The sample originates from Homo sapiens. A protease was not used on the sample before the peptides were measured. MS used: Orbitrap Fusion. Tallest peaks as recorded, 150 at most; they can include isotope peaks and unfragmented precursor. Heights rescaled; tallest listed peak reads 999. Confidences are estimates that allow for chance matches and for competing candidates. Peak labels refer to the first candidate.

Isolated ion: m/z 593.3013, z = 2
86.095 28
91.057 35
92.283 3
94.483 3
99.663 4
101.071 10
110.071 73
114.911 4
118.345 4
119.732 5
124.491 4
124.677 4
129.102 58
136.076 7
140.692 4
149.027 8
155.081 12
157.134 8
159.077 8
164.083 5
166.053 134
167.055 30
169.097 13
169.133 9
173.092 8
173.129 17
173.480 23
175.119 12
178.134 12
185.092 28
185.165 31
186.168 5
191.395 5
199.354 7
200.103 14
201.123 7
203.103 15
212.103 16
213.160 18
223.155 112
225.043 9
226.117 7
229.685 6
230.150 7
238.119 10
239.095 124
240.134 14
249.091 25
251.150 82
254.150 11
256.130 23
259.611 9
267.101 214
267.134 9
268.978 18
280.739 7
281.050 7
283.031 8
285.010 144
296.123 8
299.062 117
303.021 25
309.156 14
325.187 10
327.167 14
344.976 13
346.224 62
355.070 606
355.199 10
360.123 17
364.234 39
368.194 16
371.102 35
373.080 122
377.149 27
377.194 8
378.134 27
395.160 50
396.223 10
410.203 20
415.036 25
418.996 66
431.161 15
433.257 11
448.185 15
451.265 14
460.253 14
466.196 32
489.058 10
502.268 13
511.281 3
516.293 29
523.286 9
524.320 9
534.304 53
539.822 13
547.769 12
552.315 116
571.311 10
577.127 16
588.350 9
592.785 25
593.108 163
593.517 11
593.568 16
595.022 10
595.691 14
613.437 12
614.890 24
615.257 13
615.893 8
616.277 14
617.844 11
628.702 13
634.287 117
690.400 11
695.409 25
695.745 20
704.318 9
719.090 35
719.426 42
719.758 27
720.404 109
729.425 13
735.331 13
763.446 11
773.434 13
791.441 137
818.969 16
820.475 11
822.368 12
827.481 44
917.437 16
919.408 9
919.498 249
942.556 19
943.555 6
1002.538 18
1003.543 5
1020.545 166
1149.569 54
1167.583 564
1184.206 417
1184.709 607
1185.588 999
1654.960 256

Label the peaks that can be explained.
166.053: y1
267.101: y2
395.160: y3
466.196: y4
634.287: y6
735.331: y7
822.368: y8
251.150: b2
364.234: b3
451.265: b4
552.315: b5
325.187: b6^2
720.404: b7
791.441: b8
396.223: b8^2
919.498: b9
460.253: b9^2
1020.545: b10
203.103: y2-CH4SO
249.091: y2-H2O
377.149: y3-H2O
378.134: y3-NH3
448.185: y4-H2O
616.277: y6-H2O
917.437: y9-H2O
346.224: b3-H2O
433.257: b4-H2O
534.304: b5-H2O
773.434: b8-H2O
1002.538: b10-H2O
502.268: b10-NH3^2
223.155: a2
524.320: a5
763.446: a8
1185.588: prec
240.134: int PAA
368.194: int PAAQ
86.095: immonium L/I
101.071: immonium Q
110.071: immonium H
167.055: y1 iso1
1003.543: b10-H2O iso1

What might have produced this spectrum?
HILSTPAAQTM[Oxidation] (0.99)

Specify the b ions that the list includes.
b2, b3, b4, b5, b6, b7, b8, b9 and b10.

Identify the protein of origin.
Protein phosphatase EYA4 (EYA4, O95677), residues 150 to 160.

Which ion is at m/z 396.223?
The peak at m/z 396.223 is b8^2: the first 8 residues (HILSTPAA), charge 2+.

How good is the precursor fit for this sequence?
The calculated value is m/z 593.3003, and the resulting error is +1.8 ppm.